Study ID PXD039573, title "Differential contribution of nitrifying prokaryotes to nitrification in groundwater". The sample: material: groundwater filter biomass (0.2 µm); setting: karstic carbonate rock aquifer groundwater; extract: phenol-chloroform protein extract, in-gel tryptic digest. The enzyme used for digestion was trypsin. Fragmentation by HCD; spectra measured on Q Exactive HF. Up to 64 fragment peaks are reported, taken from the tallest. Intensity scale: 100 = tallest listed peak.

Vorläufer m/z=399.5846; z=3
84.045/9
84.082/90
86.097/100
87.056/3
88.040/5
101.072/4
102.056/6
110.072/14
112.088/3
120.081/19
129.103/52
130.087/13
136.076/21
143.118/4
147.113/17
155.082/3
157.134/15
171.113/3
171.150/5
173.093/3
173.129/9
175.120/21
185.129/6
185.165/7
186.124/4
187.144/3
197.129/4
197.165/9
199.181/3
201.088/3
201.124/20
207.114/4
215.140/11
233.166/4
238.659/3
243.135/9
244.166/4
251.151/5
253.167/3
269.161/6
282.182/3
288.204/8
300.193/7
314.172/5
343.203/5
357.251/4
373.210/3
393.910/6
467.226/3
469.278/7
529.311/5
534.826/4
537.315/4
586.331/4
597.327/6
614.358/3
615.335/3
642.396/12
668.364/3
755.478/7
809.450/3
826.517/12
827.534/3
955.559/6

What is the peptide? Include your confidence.
KIEAIIRPEK
ID confidence: near certain, 99%
Close rivals: -

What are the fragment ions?
immonium L/I	86.097
immonium K-NH3	84.082
y1-H2O+	129.103
y1+	147.113
y1-NH3+	130.087
y5+	642.396
y7+	826.517
immonium E-H2O	84.045
y8-H2O++	469.278
y6+	755.478
immonium E	102.056
p-NH3+++	393.910
y8+	955.559
y4+	529.311
internal IEA	314.172
y9++	534.826
y3+	373.210
immonium R-NH3	112.088

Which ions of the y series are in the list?
y1, y3, y4, y5, y6, y7, y8 and y9.

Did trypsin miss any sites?
The sequence shows 1: after K1.

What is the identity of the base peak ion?
m/z 86.097, ion immonium L/I, the immonium ion of leucine or isoleucine.

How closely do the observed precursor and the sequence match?
The deviation from the calculated m/z of 399.5836 is +2.6 ppm.